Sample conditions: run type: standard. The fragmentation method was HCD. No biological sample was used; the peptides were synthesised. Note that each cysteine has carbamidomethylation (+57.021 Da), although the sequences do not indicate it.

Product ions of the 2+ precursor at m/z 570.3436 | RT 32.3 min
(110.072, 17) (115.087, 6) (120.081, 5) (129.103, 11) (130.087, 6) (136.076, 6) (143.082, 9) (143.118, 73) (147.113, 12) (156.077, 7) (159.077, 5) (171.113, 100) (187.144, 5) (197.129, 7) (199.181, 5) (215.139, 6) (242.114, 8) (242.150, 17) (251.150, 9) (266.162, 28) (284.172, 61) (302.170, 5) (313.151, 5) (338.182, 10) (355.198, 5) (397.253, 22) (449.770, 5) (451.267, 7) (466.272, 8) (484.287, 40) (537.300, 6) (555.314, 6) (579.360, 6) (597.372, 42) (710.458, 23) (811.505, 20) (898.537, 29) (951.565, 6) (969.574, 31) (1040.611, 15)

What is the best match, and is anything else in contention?
1. VAASTLLSLHK (confidence 99%)

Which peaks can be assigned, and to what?
110.072 -> immonium H, 115.087 -> internal AA-CO, 129.103 -> y1-H2O, 130.087 -> y1-NH3, 143.082 -> internal AA, 143.118 -> a2, 147.113 -> y1, 159.077 -> internal AS, 171.113 -> b2, 187.144 -> internal TL-CO, 197.129 -> internal TL-H2O, 215.139 -> internal TL, 242.150 -> b3, 251.150 -> internal LH, 266.162 -> y2-H2O, 284.172 -> y2, 302.170 -> internal STL, 338.182 -> internal SLH, 397.253 -> y3, 449.770 -> y8++, 451.267 -> internal LSLH, 484.287 -> y4, 579.360 -> y5-H2O, 597.372 -> y5, 710.458 -> y6, 811.505 -> y7, 898.537 -> y8, 951.565 -> y9-H2O, 969.574 -> y9, 1040.611 -> y10

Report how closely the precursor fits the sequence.
The calculated value is m/z 570.3428, and the resulting error is +1.4 ppm.

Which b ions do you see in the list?
b2 and b3.

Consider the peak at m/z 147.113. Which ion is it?
The peak at m/z 147.113 is y1: the last residue (K), charge 1+.

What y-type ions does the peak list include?
y1, y2, y3, y4, y5, y6, y7, y8, y9 and y10.